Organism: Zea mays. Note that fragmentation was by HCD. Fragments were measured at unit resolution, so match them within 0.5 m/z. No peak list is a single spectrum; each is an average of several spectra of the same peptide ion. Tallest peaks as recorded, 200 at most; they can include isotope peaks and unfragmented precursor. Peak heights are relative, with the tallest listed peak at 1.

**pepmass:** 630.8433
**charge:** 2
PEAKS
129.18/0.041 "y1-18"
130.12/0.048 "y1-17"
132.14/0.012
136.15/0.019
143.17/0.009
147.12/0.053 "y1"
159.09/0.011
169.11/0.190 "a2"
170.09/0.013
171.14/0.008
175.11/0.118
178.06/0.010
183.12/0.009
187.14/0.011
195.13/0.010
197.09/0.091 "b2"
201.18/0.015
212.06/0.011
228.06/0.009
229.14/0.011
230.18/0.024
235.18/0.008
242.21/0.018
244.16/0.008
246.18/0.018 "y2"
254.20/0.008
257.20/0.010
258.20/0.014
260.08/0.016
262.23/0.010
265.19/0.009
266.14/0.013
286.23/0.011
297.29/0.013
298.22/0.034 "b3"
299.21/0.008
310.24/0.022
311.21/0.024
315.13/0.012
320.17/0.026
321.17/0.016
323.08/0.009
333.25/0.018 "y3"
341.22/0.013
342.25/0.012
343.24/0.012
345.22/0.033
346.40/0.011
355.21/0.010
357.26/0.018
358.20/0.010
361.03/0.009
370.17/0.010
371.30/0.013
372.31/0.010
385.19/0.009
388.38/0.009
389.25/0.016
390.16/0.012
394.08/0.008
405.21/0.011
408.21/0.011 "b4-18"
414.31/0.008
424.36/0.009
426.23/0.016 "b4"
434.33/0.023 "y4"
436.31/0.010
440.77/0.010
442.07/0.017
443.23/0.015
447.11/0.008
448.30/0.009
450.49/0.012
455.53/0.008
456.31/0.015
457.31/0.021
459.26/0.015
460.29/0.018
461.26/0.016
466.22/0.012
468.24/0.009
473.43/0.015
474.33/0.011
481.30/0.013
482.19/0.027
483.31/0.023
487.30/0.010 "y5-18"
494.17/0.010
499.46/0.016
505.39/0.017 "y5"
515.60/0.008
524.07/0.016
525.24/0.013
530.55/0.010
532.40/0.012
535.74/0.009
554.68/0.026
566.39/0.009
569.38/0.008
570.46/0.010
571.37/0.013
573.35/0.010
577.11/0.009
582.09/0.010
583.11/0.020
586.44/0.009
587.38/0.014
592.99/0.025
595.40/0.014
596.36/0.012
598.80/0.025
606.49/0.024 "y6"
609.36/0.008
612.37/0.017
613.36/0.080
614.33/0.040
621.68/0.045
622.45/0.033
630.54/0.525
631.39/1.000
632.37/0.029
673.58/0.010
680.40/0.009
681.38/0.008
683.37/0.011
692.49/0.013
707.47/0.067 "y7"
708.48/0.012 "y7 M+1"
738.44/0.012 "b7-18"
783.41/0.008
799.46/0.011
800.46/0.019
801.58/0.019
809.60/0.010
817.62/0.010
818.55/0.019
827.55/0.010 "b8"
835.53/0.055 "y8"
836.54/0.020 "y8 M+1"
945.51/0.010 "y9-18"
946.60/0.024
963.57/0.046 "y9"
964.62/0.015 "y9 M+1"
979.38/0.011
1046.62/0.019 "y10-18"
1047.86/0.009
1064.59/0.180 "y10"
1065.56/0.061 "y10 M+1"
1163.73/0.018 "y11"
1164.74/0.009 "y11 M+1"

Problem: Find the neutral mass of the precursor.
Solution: Using (m/z − 1.00728) × 2, the mass is 1259.672 Da.

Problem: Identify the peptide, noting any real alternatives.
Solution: PVTQQTTATSVK
P(correct): 99%

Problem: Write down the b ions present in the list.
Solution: b2, b3, b4 and b8.

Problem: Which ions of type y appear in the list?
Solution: y1, y2, y3, y4, y5, y6, y7, y8, y9, y10 and y11.

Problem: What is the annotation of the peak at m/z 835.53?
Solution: Assignment for m/z 835.53: y8, i.e. the last 8 residues (QTTATSVK), charge 1+.